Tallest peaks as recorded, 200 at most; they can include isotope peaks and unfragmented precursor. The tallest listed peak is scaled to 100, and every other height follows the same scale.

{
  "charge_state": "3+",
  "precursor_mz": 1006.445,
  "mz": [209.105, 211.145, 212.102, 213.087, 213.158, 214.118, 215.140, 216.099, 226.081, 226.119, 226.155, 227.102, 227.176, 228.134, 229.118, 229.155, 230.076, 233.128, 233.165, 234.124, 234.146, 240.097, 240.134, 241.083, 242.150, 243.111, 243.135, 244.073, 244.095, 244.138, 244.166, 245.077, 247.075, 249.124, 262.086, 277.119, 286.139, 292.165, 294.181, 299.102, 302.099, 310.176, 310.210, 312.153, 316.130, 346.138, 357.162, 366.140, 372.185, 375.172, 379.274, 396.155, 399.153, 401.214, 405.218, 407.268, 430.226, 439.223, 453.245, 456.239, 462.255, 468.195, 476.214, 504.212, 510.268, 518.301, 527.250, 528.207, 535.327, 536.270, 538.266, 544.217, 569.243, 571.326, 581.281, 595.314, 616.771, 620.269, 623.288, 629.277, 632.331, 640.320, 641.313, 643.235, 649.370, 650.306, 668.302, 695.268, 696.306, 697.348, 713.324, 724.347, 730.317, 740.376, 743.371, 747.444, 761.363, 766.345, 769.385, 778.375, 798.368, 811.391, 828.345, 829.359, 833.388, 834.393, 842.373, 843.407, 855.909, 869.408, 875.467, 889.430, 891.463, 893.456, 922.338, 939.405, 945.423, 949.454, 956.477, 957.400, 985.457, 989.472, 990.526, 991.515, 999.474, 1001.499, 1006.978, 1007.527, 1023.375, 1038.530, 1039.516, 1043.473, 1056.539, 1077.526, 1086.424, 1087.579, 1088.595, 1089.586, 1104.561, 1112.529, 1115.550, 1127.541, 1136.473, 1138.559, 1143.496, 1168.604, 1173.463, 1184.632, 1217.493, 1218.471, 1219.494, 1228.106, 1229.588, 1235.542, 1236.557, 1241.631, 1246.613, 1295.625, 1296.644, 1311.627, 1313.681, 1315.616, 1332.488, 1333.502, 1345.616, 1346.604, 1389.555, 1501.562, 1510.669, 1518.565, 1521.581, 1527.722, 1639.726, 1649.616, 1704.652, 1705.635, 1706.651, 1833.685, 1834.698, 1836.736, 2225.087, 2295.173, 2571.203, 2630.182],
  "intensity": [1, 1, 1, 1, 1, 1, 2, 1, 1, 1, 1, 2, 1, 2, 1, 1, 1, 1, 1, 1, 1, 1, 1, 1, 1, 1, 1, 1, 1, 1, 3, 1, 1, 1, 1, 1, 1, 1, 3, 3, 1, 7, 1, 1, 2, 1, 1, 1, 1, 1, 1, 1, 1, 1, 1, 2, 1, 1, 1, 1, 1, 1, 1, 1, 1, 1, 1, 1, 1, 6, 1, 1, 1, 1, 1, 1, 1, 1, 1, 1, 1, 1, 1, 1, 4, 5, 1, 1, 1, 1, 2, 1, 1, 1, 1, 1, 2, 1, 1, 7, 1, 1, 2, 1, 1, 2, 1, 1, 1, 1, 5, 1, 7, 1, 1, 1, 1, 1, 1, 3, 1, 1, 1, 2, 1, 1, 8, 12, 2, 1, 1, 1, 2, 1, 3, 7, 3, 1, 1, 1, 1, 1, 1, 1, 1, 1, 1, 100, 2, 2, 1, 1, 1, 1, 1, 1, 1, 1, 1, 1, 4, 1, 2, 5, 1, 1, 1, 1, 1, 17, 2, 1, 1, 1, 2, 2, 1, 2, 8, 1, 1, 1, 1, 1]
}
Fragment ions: 212.102 (internal-NP) | 213.158 (internal-VI) | 227.102 (internal-PE) | 242.150 (internal-IQ) | 243.111 (internal-QN) | 245.077 (internal-ED) | 247.075 (internal-MD) | 292.165 (y2-18) | 294.181 (internal-PPV) | 302.099 (internal-DGE) | 310.176 (y2) | 310.210 (internal-PVI) | 316.130 (internal-EW) | 357.162 (b5^2) | 407.268 (internal-PPVI) | 439.223 (y3) | 453.245 (internal-IQNP) | 504.212 (internal-NPEY) | 527.250 (b4) | 528.207 (internal-PEDW) | 535.327 (internal-PPVIQ) | 536.270 (y4) | 643.235 (internal-PEDWD) | 649.370 (internal-PPVIQN) | 650.306 (y5) | 695.268 (b11^2) | 696.306 (b5-17) | 713.324 (b5) | 761.363 (y6-17) | 778.375 (y6) | 828.345 (b6) | 829.359 (b6 M+1) | 834.393 (y14-18^2) | 843.407 (y14^2) | 891.463 (y7) | 939.405 (b7-18) | 957.400 (b7) | 990.526 (y8) | 1086.424 (b8) | 1087.579 (y9) | 1088.595 (y9 M+1) | 1089.586 (y9 M+2) | 1184.632 (y10) | 1217.493 (b9) | 1296.644 (y11-17) | 1313.681 (y11) | 1332.488 (b10) | 1389.555 (b11) | 1501.562 (b12-17) | 1518.565 (b12) | 1704.652 (b13) | 1705.635 (b13 M+1) | 1706.651 (b13 M+2) | 1833.685 (b14)
Rank 1: [+57.0215]-KPEDWDEEMDGEWEPPVIQNPEYK
ID confidence: 35%
Could also be: KPED[+57.0215]WDEEMDGEWEPPVIQNPEYK (prob. 15%); K[+57.0215]PEDWDEEMDGEWEPPVIQNPEYK (prob. 10%); KPE[+57.0215]DWDEEMDGEWEPPVIQNPEYK (prob. 10%); anything else (prob. 30%)
Observed mass: 3016.313 Da

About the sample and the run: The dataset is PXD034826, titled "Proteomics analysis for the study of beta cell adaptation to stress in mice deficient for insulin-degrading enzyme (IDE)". The sample derives from Mus musculus. Sample details: strain: NOD; material: pancreatic islets. Proteolysis was carried out with trypsin. Instrument for these spectra: timsTOF. Multiply charged fragments may be listed at their singly charged m/z, since the data were charge-deconvoluted.